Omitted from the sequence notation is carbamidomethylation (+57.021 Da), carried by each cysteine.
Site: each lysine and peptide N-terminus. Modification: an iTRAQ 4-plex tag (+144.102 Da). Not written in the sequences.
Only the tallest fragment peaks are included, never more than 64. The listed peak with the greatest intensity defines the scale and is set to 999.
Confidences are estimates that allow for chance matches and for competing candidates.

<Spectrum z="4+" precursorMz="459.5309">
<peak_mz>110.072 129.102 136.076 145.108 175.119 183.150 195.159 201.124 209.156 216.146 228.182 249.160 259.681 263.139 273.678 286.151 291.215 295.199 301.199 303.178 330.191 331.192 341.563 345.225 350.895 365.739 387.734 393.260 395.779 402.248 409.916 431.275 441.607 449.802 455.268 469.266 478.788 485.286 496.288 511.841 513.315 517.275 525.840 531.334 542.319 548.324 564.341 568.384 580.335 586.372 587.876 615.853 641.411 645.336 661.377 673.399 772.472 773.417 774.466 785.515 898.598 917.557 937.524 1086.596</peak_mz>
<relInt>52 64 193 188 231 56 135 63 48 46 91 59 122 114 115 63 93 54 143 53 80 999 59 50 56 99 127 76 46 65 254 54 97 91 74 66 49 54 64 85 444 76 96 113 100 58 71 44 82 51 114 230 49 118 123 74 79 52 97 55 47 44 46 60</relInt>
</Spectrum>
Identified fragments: {"y1": 175.119, "y2": 303.178, "y4": 513.315, "y5": 785.515, "y5 2+": 393.260, "y6": 898.598, "y6 2+": 449.802, "y7 2+": 531.334, "y8 2+": 587.876, "b1 2+": 209.156, "b2 2+": 273.678, "b3": 661.377, "b3 2+": 331.192, "b4": 774.466, "b4 2+": 387.734, "b5": 937.524, "b5 2+": 469.266, "b7 3+": 441.607, "y2-NH3": 286.151, "y4-NH3": 496.288, "Imm-Y": 136.076, "intact tag": 145.108}
Rank 1: KEDLYLKPIQR
Est. probability: 0.99
Modifications: only the fixed ones; Chemical formula: C76[13C]9H143N20[15N]3O21; Cleavages seen: 9 of 10; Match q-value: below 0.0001; Source protein: Elongation factor 2 (Eef2, P58252); Protein's organism: Mus musculus; Measured neutral mass: 1834.094 Da; Order not shown by the fragments: P8-I9

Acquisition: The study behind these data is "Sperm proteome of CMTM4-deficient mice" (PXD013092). The sample material stems from Mus musculus. Experimental condition: material: sperm; itraq mix: Cmtm4 knockout and wild type. Protein cleavage by trypsin. Instrument = Q Exactive.